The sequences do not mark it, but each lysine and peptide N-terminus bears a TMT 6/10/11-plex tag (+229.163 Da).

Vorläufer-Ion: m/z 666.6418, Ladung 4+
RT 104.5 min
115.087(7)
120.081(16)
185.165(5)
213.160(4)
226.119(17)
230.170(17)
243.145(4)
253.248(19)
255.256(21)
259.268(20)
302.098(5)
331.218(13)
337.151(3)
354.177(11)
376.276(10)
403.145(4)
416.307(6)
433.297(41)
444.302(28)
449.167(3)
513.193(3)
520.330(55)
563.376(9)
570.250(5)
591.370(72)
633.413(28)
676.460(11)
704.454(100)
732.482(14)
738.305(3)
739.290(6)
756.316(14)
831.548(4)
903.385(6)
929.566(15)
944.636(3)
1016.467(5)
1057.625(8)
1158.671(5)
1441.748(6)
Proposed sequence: TIFLPQQTDADFILVVLSGK 0.99
Mods: only the fixed ones
Precursor mass error: +1.1 ppm
Cleavages seen: 14 of 19
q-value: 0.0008
Measured neutral mass: 2662.538 Da
Order taken from the database: P5-Q6, D9-I13
Assignments: imm F 120.08, internal-LV-CO 185.17, internal-LV 213.16, internal-PQ 226.12, intact tag 230.17, internal-DAD 302.10, b1 331.22, internal-PQQ 354.18, y1 376.28, internal-TDAD 403.15, a2 416.31, y2 433.30, b2 444.30, internal-DADF 449.17, y3 520.33, a3 563.38, internal-PQQTD 570.25, b3 591.37, y4 633.41, a4 676.46, b4 704.45, y5 732.48, y6 831.55, b6 929.57, y7 944.64, b7 1057.63, b8 1158.67, b11-H2O 1441.75

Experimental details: Organism(s): Lathyrus oleraceus subsp. oleraceus. Conditions of this sample: material: seed protein isolate. Cleaved with trypsin. The mass spectrometer used for acquisition was Q Exactive.